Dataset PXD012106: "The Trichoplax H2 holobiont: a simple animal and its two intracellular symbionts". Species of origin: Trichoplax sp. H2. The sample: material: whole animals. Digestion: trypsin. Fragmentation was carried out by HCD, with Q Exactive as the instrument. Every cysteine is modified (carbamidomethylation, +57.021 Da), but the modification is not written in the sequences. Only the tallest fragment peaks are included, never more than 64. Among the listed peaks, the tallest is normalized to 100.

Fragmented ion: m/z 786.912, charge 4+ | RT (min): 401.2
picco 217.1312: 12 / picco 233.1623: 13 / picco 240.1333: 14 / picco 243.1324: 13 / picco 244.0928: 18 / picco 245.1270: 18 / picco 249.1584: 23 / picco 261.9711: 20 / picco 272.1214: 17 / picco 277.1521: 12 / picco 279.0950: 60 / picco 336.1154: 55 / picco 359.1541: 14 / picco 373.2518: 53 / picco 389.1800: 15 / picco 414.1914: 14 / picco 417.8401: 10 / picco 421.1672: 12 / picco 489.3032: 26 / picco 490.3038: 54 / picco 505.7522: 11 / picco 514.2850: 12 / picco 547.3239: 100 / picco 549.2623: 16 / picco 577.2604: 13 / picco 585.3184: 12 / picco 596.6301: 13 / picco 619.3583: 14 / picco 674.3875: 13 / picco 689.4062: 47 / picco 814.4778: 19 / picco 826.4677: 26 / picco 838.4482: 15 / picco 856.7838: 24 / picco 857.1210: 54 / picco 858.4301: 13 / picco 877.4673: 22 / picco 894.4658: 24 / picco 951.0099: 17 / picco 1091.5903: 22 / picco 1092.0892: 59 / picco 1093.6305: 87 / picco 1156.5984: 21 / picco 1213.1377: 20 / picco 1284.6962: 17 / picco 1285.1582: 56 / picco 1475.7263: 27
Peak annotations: 489.3032 y5; 689.4062 y7; 826.4677 y8; 1093.6305 y11; 547.3239 y11++; 877.4673 y16++; 585.3184 y16+++; 1091.5903 y20++; 1284.6962 y24++; 856.7838 y24+++; 421.1672 b4; 577.2604 b6; 549.2623 a6; 272.1214 internal DGV; 336.1154 internal YDG; 857.1210 y24+++ iso1
Candidate sequences: {"AAYDGVGSIESILDERDFIPGIHSIAGTLK": "90%"}
Elemental formula: C140H222N36O46
Calculated mass: 3143.6139 Da
Matched intensity: 44%
Backbone bonds with an ion: 8 of 29
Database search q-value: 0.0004
Source protein: Rho-GAP domain-containing protein (TRIADDRAFT_52954, B3RMW8)